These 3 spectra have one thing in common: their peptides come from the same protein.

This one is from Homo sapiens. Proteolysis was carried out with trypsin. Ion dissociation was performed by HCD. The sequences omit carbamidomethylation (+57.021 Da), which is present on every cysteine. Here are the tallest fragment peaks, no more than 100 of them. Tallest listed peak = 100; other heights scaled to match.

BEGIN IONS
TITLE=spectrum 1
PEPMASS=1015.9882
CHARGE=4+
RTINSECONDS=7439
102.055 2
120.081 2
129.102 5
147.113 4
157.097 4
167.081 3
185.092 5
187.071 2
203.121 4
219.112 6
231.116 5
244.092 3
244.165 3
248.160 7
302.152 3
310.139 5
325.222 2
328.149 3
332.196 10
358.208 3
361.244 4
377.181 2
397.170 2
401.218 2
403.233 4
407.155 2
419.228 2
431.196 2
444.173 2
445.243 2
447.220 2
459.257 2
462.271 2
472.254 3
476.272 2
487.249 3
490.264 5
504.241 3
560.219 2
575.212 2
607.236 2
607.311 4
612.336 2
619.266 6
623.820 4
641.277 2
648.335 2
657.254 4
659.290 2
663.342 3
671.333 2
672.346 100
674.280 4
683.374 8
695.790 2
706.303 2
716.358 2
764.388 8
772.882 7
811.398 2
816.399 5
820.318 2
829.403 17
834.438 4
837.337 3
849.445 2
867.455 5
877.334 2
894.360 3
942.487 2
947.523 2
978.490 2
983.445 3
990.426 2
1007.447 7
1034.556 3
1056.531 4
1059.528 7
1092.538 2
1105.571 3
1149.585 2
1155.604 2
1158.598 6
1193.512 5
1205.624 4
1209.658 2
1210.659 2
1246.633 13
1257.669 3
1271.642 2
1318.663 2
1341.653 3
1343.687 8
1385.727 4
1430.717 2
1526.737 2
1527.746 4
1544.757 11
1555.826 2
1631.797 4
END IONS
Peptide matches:
- VMAENEYGIGEPTETTEPVKASEAPSPPDSLNIMDITK - 0.99
Identified fragments:
672.35: y12(2+)
1246.63: y11
764.39: y14(2+)
1343.69: y12
248.16: y2
1007.45: b9
1193.51: b11
185.09: PS internal
129.10: y1-H2O
231.12: b2
310.14: PPD internal
607.31: y5
147.11: y1
361.24: y3
674.28: b6
157.10: PS-CO internal
657.25: b6-NH3
1056.53: y30(3+)
834.44: y7
203.12: a2
623.82: y11(2+)
302.15: b3
167.08: PS-H2O internal
328.15: EPT internal
837.34: b7
1034.56: y9
663.34: y12-H2O(2+)
244.09: EN internal
894.36: b8
1105.57: y21(2+)
476.27: y4
659.29: PTETTE internal
990.43: b9-NH3
820.32: b7-NH3
397.17: SPPD internal
187.07: GE internal
612.34: PVKASE internal
102.06: imm E
325.22: PVK internal
1149.59: y10
444.17: AENE internal
1430.72: y13
431.20: b4
947.52: y8
877.33: b8-NH3
407.16: NEY internal

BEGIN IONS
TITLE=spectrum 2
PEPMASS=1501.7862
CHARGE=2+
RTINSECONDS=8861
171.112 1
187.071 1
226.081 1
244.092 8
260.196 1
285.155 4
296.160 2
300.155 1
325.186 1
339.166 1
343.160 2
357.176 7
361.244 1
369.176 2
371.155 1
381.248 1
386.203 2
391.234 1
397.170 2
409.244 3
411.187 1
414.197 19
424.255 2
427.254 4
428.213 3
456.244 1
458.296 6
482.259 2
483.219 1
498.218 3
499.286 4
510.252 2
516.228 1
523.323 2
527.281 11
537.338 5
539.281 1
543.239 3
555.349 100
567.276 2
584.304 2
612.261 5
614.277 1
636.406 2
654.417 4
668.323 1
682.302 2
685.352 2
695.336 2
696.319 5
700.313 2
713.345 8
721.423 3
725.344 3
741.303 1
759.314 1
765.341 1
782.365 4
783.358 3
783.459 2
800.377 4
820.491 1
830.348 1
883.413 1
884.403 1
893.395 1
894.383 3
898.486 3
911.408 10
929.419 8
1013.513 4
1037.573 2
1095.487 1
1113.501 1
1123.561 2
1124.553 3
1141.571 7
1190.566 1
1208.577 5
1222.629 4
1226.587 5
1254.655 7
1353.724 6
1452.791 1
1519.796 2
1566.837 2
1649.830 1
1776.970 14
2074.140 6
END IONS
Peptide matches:
- AVNEIGESEPSLPLNVVIQDDEVPPTIK - 0.99
Identified fragments:
555.35: y5
414.20: b4
1776.97: y16
527.28: b5
911.41: b9-H2O
244.09: NE internal
929.42: b9
713.35: b7
1141.57: y10
357.18: NEI internal
1254.66: y11
1353.72: y12
2074.14: y19
458.30: y4
537.34: y5-H2O
1226.59: b12
1208.58: b12-H2O
696.32: b7-NH3
800.38: b8
1013.51: y9
499.29: a5
782.37: b8-H2O
654.42: y6
285.16: b3
898.49: y8
409.24: PPTI internal
1124.55: y10-NH3
296.16: PPT internal
1037.57: y19(2+)
584.30: b6
1123.56: y10-H2O
523.32: PLNVV internal
783.46: y7
386.20: a4
510.25: b5-NH3
695.34: b7-H2O
424.26: PLNV internal
1566.84: y14
636.41: y6-H2O
685.35: a7
343.16: VNE internal
567.28: b6-NH3
397.17: b4-NH3
1452.79: y13
1113.50: b11
339.17: NEI-H2O internal
226.08: NE-H2O internal
300.16: EIG internal
1095.49: b11-H2O
325.19: PLN internal
187.07: GE internal
171.11: b2
361.24: y3
456.24: VNEI internal
1649.83: b16
260.20: y2

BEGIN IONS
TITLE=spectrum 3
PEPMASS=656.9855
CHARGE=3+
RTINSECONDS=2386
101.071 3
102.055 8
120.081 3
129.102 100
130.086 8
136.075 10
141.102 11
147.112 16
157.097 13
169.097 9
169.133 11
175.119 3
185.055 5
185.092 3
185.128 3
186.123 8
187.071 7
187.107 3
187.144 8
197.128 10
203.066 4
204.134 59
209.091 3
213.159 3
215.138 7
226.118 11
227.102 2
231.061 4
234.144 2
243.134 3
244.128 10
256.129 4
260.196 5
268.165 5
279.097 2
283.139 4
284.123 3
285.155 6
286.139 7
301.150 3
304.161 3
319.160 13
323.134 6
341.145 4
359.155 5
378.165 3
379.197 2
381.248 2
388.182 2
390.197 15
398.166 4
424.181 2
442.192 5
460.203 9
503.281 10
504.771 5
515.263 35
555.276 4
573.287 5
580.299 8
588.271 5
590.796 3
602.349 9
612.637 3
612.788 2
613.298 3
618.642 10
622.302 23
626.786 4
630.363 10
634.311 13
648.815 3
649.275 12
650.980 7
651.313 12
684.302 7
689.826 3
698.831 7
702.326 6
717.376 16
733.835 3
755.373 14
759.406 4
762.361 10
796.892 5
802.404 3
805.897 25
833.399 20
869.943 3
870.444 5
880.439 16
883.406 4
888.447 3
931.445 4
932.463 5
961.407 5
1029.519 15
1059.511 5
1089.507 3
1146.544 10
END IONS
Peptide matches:
- DDKTLESGDKYDVIADGK - 0.99
Identified fragments:
129.10: y1-H2O
204.13: y2
805.90: y15(2+)
147.11: y1
717.38: y7
880.44: y8
390.20: y4
755.37: y14(2+)
634.31: y12(2+)
319.16: y3
651.31: p-NH3(3+)
503.28: y5
197.13: TL-H2O internal
618.64: y17(3+)
136.08: imm Y
244.13: DK internal
602.35: y6
460.20: b4
130.09: y1-NH3
186.12: y2-H2O
102.06: imm E
187.14: TL-CO internal
580.30: y16(3+)
698.83: y13(2+)
650.98: p-H2O(3+)
187.07: AD internal
684.30: b12(2+)
215.14: TL internal
702.33: b6
961.41: b9
504.77: y9(2+)
359.16: b3
573.29: b5
442.19: b4-H2O
796.89: y15-H2O(2+)
870.44: y16(2+) M+1
555.28: b5-H2O
341.15: b3-H2O
626.79: b11(2+)
883.41: b16(2+)
231.06: b2
203.07: a2
689.83: y13-H2O(2+)
869.94: y16(2+)
187.11: y2-NH3
733.84: b13(2+)
213.16: VI internal
243.13: LE internal
301.15: y3-H2O
1089.51: b10
590.80: y11(2+)
378.17: YDV internal
185.13: IA internal
279.10: YD internal
388.18: SGDK internal

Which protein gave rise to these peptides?
Titin (TTN, Q8WZ42).